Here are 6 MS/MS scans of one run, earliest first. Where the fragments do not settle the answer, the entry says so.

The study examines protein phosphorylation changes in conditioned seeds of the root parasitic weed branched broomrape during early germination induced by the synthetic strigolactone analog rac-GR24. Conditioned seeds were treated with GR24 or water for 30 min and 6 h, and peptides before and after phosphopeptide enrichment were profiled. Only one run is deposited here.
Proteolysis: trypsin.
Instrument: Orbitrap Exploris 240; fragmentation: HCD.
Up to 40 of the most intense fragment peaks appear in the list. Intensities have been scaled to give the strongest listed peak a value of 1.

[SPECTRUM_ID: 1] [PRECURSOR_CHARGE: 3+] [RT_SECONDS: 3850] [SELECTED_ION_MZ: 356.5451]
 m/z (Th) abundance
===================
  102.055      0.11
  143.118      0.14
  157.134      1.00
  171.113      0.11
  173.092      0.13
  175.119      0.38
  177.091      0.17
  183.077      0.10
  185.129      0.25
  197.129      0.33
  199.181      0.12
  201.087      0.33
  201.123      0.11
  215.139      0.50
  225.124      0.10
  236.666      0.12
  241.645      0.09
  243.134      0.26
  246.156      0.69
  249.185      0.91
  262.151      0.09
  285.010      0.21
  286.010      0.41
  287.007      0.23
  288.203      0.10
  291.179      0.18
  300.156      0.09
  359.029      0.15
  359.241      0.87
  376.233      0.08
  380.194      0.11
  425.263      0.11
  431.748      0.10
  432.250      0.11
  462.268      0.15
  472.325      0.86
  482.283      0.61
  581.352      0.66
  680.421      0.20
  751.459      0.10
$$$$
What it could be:
* LEAAVVHLGR isolated at M+3 - 90%
Share of listed intensity explained: 29%
Peak assignments: 102.055 immonium E, 175.119 y1+, 215.139 a2+, 225.124 b2-H2O+, 241.645 y4++, 243.134 b2+, 291.179 y5++, 376.233 y7++, 482.283 y4+, 581.352 y5+, 680.421 y6+, 751.459 y7+

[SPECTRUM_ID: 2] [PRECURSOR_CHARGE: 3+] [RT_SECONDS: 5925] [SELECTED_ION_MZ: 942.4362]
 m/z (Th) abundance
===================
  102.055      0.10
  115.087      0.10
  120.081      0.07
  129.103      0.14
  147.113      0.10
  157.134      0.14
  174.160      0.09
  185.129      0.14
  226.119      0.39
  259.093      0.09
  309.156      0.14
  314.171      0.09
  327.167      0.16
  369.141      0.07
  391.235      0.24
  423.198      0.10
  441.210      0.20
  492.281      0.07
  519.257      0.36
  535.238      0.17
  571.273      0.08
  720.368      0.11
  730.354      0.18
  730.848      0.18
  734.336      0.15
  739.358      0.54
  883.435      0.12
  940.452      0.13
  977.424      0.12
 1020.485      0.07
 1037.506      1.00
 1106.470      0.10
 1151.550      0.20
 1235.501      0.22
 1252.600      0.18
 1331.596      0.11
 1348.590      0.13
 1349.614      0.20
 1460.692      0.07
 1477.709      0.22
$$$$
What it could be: no reliable match

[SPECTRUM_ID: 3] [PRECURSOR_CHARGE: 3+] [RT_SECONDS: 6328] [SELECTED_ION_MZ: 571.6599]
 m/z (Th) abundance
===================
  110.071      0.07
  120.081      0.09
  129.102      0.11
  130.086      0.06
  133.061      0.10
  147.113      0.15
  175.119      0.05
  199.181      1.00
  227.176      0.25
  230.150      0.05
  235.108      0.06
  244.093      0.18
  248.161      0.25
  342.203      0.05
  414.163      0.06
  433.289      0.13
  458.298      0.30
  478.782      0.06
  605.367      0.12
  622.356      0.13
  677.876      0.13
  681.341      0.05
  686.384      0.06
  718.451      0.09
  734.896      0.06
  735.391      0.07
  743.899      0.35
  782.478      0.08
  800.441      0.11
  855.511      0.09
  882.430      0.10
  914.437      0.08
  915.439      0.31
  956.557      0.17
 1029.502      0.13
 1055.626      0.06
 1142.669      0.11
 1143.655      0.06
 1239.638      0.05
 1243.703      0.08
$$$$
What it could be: unknown

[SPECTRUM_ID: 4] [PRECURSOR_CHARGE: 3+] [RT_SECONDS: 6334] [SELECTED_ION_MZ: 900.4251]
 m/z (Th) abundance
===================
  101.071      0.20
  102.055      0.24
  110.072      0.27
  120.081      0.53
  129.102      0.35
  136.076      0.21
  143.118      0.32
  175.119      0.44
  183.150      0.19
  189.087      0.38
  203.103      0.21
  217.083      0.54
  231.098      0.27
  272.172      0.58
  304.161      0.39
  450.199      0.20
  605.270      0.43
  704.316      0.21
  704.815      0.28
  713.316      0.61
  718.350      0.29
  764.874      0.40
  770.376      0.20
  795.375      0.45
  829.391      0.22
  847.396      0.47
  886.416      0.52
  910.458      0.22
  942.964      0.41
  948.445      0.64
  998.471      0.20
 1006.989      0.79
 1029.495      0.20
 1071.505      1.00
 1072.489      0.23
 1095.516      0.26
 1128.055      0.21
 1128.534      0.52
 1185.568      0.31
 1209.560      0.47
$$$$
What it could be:
* AYHEQLSVAEITNTAFEPSSM(+15.99)MVK - 50%
* AYHEQLSVAEITNSAFE(+14.02)PSSM(+15.99)MVK - 5%
* other - 45%
Peak assignments, assuming the first: 101.071 immonium Q, 102.055 immonium E, 110.072 immonium H, 120.081 immonium F, 129.102 y1-H2O+, 136.076 immonium Y, 770.376 b14-H2O++, 795.375 y7+, 829.391 b7+, 886.416 y16++, 1128.534 b10+

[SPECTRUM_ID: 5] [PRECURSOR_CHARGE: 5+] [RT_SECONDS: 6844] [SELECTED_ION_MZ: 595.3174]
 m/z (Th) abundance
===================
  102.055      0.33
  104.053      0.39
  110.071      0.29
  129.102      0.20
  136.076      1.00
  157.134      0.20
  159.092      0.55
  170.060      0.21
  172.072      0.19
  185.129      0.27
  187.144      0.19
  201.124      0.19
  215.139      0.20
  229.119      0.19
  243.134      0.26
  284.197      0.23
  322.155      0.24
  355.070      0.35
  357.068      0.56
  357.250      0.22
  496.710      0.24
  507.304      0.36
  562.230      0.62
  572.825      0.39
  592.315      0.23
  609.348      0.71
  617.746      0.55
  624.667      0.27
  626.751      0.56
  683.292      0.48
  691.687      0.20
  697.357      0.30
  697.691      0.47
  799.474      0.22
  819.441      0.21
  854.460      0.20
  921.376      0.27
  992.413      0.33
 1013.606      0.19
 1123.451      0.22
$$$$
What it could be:
* WYDLIMAHKEELGQLMTLEQGKPLK isolated at M+1 - 60%
* other - 40%
Peak assignments: 102.055 immonium E, 104.053 immonium M, 110.071 immonium H, 129.102 y1-H2O+, 136.076 immonium Y, 159.092 immonium W, 322.155 a2+, 357.250 y3+, 507.304 y9++, 572.825 y10++, 799.474 y7+, 1013.606 y9+

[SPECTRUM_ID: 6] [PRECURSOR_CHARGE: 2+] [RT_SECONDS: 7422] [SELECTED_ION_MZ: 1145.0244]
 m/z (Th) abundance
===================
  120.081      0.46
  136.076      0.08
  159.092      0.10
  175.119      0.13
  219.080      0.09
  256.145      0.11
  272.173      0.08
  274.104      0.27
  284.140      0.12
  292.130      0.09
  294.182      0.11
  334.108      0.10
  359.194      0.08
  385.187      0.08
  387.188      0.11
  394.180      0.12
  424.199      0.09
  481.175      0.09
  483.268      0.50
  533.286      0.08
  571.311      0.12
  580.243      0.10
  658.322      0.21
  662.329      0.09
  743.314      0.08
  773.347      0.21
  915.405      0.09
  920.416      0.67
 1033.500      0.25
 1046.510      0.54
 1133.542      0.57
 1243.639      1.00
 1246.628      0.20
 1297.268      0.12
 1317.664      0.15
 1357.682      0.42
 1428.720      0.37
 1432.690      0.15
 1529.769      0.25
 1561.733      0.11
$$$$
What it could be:
* VFM(+15.99)ADFEDALSPTWENLMR isolated at M+1 - 99%
Share of listed intensity explained: 37%
Peak assignments: 120.081 immonium F, 159.092 immonium W, 175.119 y1+, 334.108 int M(+15.99)AD, 385.187 int PTW, 387.188 int DALS, 394.180 b3+, 481.175 int FM(+15.99)AD, 533.286 y4+, 580.243 b5+, 662.329 y5+, 1046.510 y8+, 1133.542 y9+, 1246.628 y10+, 1317.664 y11+, 1432.690 y12+, 1561.733 y13+